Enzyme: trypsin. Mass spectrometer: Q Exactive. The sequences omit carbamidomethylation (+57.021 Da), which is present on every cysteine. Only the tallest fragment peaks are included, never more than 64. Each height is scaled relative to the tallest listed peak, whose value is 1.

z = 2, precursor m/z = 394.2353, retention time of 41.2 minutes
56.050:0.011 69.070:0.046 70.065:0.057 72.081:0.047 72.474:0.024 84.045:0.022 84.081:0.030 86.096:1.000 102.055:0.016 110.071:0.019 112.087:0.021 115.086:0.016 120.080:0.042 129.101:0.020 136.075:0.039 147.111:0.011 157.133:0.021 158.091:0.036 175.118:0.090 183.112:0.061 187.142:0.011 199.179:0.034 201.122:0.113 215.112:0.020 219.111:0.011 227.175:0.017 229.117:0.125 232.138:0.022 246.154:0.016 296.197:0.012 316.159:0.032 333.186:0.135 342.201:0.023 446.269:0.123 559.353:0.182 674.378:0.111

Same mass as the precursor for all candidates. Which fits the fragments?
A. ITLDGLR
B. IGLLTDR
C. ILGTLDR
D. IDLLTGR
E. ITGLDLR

D, that is, IDLLTGR.

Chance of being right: 0.99
Annotated peaks:
- immonium L/I, 86.096
- immonium R-NH3, 112.087
- y1-NH3, 158.091
- y1, 175.118
- int(LL-CO), 199.179
- a2, 201.122
- y2-NH3, 215.112
- int(LL), 227.175
- b2, 229.117
- y2, 232.138
- y3-NH3, 316.159
- y3, 333.186
- b3, 342.201
- y4, 446.269
- y5, 559.353
- y6, 674.378